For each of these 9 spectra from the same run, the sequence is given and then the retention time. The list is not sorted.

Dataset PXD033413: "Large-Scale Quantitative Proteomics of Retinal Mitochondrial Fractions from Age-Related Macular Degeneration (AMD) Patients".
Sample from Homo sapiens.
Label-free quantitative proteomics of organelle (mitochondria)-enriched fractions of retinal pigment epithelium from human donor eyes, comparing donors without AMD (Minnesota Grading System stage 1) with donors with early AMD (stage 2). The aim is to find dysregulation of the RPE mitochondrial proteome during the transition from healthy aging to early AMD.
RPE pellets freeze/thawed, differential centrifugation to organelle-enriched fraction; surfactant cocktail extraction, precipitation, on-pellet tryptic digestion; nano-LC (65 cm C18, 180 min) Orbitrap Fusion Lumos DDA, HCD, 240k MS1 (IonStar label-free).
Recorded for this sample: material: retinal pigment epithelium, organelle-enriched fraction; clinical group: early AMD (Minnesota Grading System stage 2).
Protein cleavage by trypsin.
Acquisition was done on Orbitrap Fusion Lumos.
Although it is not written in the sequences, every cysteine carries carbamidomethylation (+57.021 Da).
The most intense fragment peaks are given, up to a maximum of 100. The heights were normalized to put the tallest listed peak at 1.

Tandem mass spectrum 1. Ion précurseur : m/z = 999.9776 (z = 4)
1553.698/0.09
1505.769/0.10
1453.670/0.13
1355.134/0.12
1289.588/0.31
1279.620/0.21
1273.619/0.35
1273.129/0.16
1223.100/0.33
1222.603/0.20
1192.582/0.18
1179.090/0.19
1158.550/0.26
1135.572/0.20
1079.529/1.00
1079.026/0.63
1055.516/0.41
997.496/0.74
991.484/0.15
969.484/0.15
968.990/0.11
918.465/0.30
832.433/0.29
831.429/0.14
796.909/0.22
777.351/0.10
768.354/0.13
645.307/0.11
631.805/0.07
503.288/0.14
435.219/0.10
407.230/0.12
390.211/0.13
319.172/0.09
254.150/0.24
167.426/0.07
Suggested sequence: ASLYLSTHNGNMYTSSLYGCLASLLSHHSAQELAGSR 0.99
Identified fragments:
- b3-H2O, 254.15
- y3, 319.17
- y4, 390.21
- a4, 407.23
- b4, 435.22
- y5, 503.29
- y12-NH3++, 631.81
- b12++, 645.31
- b14-H2O++, 768.35
- b14++, 777.35
- y15++, 796.91
- y8, 831.43
- y16++, 832.43
- y9, 918.47
- y18++, 968.99
- b9-H2O, 969.48
- y19++, 997.50
- y10, 1055.52
- y20++, 1079.03
- y20++ 13C, 1079.53
- y21++, 1135.57
- b11, 1158.55
- y22++, 1179.09
- y11, 1192.58
- y23++, 1222.60
- y23++ 13C, 1223.10
- y24++, 1273.13
- y12, 1279.62
- b12, 1289.59
- y14, 1505.77
- b14, 1553.70
Elution time: 130.3 minutes

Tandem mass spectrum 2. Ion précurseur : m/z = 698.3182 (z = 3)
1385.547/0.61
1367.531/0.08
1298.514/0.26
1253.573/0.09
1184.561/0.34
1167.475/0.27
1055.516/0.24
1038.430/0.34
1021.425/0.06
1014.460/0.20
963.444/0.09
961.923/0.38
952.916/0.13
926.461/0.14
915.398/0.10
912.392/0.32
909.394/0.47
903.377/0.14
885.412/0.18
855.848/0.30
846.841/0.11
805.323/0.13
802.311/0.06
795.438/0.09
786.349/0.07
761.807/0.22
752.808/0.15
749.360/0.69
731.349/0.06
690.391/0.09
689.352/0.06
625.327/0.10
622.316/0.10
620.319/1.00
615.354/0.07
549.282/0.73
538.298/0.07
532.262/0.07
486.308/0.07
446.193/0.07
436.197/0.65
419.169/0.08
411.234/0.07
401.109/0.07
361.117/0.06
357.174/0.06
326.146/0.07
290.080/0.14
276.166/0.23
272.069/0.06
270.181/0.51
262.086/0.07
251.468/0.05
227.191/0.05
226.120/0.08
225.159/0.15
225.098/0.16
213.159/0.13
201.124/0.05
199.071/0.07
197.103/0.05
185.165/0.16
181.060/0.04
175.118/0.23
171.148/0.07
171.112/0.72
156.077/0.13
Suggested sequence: AVVLTSHSMEECEALCTR 0.99
Identified fragments:
- b2, 171.11
- y1, 175.12
- internal-VL-CO, 185.17
- internal-SH-CO, 197.10
- internal-VL, 213.16
- internal-SH, 225.10
- internal-CT, 262.09
- b3, 270.18
- internal-EC-H2O, 272.07
- y2, 276.17
- internal-EC, 290.08
- internal-TSH, 326.15
- internal-CEA, 361.12
- y3-NH3, 419.17
- y3, 436.20
- y7-H2O++, 446.19
- y4, 549.28
- y5, 620.32
- b7-H2O, 690.39
- y6-H2O, 731.35
- y6, 749.36
- y12-H2O++, 752.81
- y12++, 761.81
- b8, 795.44
- y13++, 805.32
- y14-H2O++, 846.84
- y14++, 855.85
- y15-H2O++, 903.38
- y7, 909.39
- y15++, 912.39
- y16-H2O++, 952.92
- y16++, 961.92
- y8, 1038.43
- b10, 1055.52
- y9, 1167.48
- b11, 1184.56
- y10, 1298.51
- y11-H2O, 1367.53
- y11, 1385.55
Elution time: 52.3 minutes

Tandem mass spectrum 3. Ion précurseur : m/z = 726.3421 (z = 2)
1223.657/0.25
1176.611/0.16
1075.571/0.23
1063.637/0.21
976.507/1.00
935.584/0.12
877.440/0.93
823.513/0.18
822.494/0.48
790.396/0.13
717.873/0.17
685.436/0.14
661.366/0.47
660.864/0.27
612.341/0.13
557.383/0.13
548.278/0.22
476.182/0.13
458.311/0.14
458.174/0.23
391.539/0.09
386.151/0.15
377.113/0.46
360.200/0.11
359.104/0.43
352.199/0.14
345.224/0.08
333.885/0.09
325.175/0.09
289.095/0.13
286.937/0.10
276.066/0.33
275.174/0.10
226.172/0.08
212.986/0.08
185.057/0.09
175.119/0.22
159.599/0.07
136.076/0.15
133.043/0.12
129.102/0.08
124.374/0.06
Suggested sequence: CDTVVSEISTGQR 0.99
Identified fragments:
- a1, 133.04
- y1, 175.12
- b2, 276.07
- b3-H2O, 359.10
- y3, 360.20
- b3, 377.11
- b4-H2O, 458.17
- b4, 476.18
- y5, 548.28
- y6, 661.37
- y7, 790.40
- y8, 877.44
- y9, 976.51
- y10, 1075.57
- y11, 1176.61
Elution time: 43.9 minutes

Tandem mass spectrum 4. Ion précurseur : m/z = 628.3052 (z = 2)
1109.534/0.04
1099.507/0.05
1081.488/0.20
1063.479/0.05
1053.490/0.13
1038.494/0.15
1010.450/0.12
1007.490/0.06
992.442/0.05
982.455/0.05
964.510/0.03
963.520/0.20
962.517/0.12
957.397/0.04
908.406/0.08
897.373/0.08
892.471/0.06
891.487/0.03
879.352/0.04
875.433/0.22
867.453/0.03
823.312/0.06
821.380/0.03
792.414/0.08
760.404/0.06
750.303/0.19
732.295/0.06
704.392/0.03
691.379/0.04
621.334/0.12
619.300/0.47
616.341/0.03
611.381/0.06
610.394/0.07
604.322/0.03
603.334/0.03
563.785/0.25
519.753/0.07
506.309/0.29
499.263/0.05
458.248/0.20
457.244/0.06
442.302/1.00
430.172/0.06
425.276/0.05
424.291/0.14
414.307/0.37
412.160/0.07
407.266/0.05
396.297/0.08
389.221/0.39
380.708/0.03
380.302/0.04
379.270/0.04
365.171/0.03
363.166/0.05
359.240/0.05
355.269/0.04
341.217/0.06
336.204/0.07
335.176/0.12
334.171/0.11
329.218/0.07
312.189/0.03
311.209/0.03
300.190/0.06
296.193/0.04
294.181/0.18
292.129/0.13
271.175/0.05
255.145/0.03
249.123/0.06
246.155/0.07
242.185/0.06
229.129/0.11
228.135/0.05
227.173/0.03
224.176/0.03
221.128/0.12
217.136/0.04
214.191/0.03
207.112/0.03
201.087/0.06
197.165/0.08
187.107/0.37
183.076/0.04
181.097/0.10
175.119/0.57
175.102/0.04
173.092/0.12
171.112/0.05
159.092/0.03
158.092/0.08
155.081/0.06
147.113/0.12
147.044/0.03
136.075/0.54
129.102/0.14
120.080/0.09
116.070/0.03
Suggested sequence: EAYDRDFLAR 0.99
Identified fragments:
- imm(F), 120.08
- imm(Y), 136.08
- y1-NH3, 158.09
- a2, 173.09
- y1, 175.12
- b2-H2O, 183.08
- b2, 201.09
- y2-NH3, 229.13
- y2, 246.16
- y3, 359.24
- y6-NH3++, 380.71
- y6++, 389.22
- y4, 506.31
- y8-NH3++, 519.75
- y9++, 563.79
- p-H2O++, 619.30
- y5, 621.33
- b6-H2O, 732.30
- b6, 750.30
- y6-NH3, 760.40
- y7-NH3, 875.43
- b7, 897.37
- a8, 982.46
- b8-H2O, 992.44
- b8, 1010.45
- y8-NH3, 1038.49
- b9-H2O, 1063.48
- b9, 1081.49
- y9-NH3, 1109.53
Elution time: 40.8 minutes

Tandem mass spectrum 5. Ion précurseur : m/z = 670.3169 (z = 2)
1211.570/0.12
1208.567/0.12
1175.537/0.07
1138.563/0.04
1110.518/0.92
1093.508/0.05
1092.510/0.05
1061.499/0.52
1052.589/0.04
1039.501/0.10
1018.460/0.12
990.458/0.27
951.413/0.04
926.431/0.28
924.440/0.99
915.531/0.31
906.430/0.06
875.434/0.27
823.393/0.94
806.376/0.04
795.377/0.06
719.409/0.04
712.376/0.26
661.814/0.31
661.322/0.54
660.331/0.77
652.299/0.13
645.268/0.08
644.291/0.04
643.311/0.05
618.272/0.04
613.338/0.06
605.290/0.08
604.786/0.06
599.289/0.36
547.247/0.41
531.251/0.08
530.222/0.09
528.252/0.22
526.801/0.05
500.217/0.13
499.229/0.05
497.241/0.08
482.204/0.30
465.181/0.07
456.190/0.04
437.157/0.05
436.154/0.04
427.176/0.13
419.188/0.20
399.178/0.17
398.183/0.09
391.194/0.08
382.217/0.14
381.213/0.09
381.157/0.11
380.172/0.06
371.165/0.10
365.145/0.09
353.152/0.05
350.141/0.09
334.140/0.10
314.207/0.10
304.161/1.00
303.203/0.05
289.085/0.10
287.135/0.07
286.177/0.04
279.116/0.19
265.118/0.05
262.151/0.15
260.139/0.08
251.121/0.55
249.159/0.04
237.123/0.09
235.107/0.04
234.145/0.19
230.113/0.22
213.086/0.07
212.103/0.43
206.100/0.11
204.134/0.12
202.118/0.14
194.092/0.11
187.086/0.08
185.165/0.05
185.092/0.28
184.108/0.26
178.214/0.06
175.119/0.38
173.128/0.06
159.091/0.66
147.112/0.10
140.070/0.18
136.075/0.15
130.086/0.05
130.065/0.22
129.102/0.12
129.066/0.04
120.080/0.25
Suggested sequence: QTWTYLQDER 0.99
Identified fragments:
- imm(Y), 136.08
- imm(W), 159.09
- y1, 175.12
- a2, 202.12
- b2-H2O, 212.10
- b2-NH3, 213.09
- b2, 230.11
- internal-TY-CO, 237.12
- internal-TY, 265.12
- y2-NH3, 287.14
- y2, 304.16
- b3-H2O, 398.18
- y3, 419.19
- b4-H2O, 499.23
- b4-NH3, 500.22
- y4-NH3, 530.22
- y4, 547.25
- y5, 660.33
- y6, 823.39
- y7-H2O, 906.43
- y7, 924.44
- b8-H2O, 1018.46
- y8-H2O, 1092.51
- y8-H2O 13C, 1093.51
- y8, 1110.52
- y9, 1211.57
Elution time: 53.4 minutes

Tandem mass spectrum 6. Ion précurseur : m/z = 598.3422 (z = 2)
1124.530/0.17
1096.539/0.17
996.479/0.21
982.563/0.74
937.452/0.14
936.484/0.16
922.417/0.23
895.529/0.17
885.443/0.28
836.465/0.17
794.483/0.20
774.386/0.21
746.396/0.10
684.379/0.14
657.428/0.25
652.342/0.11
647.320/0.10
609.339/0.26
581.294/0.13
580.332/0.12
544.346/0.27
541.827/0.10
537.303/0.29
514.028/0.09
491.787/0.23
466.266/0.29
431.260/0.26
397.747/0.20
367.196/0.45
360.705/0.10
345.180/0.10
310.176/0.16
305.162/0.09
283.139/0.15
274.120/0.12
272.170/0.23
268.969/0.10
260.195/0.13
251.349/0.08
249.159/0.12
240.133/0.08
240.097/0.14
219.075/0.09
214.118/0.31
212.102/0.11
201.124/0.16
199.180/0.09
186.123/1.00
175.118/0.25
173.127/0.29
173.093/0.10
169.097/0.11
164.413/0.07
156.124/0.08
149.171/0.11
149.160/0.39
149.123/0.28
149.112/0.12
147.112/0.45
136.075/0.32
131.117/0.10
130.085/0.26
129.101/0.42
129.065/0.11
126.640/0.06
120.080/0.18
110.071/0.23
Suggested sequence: NVSTHLIGNIK 0.99
Identified fragments:
- imm(H), 110.07
- y1-H2O, 129.10
- y1-NH3, 130.09
- y1, 147.11
- a2, 186.12
- b2, 214.12
- y2, 260.20
- b3-H2O, 283.14
- y7++, 397.75
- y4, 431.26
- y9++, 491.79
- y5, 544.35
- b6, 652.34
- y6, 657.43
- y7, 794.48
- y8, 895.53
- b9, 936.48
- y9, 982.56
Elution time: 39.0 minutes

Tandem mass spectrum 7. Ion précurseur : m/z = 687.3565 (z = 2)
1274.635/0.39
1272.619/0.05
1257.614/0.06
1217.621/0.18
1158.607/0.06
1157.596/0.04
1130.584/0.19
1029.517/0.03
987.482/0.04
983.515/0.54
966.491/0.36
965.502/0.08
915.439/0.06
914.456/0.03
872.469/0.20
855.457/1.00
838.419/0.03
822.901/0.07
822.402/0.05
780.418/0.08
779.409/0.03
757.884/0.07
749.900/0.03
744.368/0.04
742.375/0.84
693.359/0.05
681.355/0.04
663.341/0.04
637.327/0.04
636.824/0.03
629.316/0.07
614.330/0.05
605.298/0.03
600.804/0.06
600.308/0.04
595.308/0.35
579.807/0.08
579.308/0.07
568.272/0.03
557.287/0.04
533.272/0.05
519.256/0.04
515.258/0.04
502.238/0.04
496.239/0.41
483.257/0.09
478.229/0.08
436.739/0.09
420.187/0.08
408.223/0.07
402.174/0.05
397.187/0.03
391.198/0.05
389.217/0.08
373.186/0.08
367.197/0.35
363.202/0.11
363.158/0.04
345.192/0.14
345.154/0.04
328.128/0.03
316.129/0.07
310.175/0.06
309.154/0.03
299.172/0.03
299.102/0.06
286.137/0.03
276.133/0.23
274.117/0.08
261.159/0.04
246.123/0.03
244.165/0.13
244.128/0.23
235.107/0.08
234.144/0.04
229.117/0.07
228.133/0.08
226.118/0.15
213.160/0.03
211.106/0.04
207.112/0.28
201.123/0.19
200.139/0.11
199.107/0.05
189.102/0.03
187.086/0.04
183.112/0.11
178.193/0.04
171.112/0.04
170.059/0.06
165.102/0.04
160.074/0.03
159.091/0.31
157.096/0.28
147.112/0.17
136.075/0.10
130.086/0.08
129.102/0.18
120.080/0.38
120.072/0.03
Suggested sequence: VGSFQLFVEGYK 0.99
Identified fragments:
- imm(F), 120.08
- a2, 129.10
- y1-NH3, 130.09
- imm(Y), 136.08
- y1, 147.11
- b2, 157.10
- internal-VE-CO, 201.12
- internal-SF-CO, 207.11
- internal-VE-H2O, 211.11
- b3-H2O, 226.12
- internal-VE, 229.12
- internal-SF, 235.11
- b3, 244.13
- internal-LF, 261.16
- internal-FQ, 276.13
- internal-VEG, 286.14
- y2, 310.18
- a4, 363.20
- y3, 367.20
- b4-H2O, 373.19
- internal-FQL, 389.22
- b4, 391.20
- internal-GSFQ, 420.19
- y4-H2O, 478.23
- y8-H2O++, 483.26
- y4, 496.24
- b5, 519.26
- y9-NH3++, 557.29
- y5, 595.31
- y10-H2O++, 600.31
- y10-NH3++, 600.80
- b6-H2O, 614.33
- y11-NH3++, 629.32
- y6, 742.38
- b7, 779.41
- y7, 855.46
- y8-H2O, 965.50
- y8-NH3, 966.49
- y8, 983.52
- y9, 1130.58
- y10, 1217.62
- y11-NH3, 1257.61
- y11, 1274.64
Elution time: 102.0 minutes

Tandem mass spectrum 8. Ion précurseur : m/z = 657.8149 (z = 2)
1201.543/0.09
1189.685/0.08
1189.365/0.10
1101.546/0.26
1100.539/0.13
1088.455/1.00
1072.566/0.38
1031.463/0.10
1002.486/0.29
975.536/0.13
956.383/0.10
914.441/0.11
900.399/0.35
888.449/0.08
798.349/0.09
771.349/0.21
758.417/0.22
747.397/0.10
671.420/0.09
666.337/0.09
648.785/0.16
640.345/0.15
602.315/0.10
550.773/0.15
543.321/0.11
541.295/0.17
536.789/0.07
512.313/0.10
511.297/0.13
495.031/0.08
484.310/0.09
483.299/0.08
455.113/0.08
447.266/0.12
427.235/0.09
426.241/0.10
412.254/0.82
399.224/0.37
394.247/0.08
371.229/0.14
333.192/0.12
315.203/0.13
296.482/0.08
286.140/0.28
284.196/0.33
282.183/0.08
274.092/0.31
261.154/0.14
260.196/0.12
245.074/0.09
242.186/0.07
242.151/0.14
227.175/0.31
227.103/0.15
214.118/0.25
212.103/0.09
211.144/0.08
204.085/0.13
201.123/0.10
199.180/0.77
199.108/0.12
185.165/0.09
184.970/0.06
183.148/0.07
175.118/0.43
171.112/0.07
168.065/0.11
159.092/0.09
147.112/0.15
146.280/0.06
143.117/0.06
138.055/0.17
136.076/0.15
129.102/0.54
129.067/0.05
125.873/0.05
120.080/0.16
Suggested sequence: LLGMEDDEPPAK 0.99
Identified fragments:
- y1-H2O, 129.10
- y1, 147.11
- a2, 199.18
- y2-NH3, 201.12
- b2, 227.18
- b3, 284.20
- y3, 315.20
- y4-H2O, 394.25
- y4, 412.25
- y5, 541.30
- y7, 771.35
- y8, 900.40
- y10, 1088.46
- y11, 1201.54
Elution time: 53.3 minutes

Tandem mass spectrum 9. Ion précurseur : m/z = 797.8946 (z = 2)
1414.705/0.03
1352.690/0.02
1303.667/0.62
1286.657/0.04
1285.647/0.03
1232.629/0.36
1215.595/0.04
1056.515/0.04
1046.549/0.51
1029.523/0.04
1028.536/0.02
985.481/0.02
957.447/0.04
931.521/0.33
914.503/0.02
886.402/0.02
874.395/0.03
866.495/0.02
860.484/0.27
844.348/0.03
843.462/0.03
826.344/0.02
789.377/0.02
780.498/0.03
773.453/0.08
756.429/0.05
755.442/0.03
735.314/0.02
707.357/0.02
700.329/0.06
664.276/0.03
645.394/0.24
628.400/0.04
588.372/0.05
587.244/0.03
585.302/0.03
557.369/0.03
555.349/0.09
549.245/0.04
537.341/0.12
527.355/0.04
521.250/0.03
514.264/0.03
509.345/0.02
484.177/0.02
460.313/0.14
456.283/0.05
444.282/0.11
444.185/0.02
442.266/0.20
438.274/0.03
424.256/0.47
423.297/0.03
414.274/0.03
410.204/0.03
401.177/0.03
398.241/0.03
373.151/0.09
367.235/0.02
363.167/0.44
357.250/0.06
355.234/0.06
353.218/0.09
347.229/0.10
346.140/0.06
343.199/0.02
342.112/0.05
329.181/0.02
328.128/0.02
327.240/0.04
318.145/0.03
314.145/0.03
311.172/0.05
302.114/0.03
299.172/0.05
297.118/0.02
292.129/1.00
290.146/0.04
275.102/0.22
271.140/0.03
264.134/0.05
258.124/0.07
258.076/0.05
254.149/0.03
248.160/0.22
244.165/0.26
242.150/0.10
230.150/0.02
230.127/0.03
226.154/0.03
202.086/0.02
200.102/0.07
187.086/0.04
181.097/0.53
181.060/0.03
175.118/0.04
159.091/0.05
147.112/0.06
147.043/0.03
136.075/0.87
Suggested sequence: YQAWDASQGQLVTK 0.99
Identified fragments:
- imm(Y), 136.08
- y1, 147.11
- imm(W), 159.09
- internal-QA, 200.10
- internal-AW-CO, 230.13
- y2-H2O, 230.15
- internal-QL, 242.15
- y2, 248.16
- internal-AW, 258.12
- a2, 264.13
- b2-NH3, 275.10
- b2, 292.13
- internal-GQL, 299.17
- internal-WD, 302.11
- internal-QGQ, 314.15
- b3-NH3, 346.14
- y3, 347.23
- b3, 363.17
- internal-AWD, 373.15
- internal-GQLV, 398.24
- internal-SQGQ, 401.18
- internal-QLVT, 442.27
- internal-AWDA, 444.19
- y4, 460.31
- a4, 521.25
- b4, 549.25
- y5, 588.37
- y6, 645.39
- b5, 664.28
- y13-H2O++, 707.36
- b6, 735.31
- y7-H2O, 755.44
- y7-NH3, 756.43
- y7, 773.45
- p-NH3++, 789.38
- y8-NH3, 843.46
- y8, 860.48
- y9-NH3, 914.50
- y9, 931.52
- y10-H2O, 1028.54
- y10-NH3, 1029.52
- y10, 1046.55
- y11-NH3, 1215.60
- y11, 1232.63
- y12-H2O, 1285.65
- y12-H2O 13C, 1286.66
- y12, 1303.67
- y13-NH3, 1414.71
Elution time: 54.7 minutes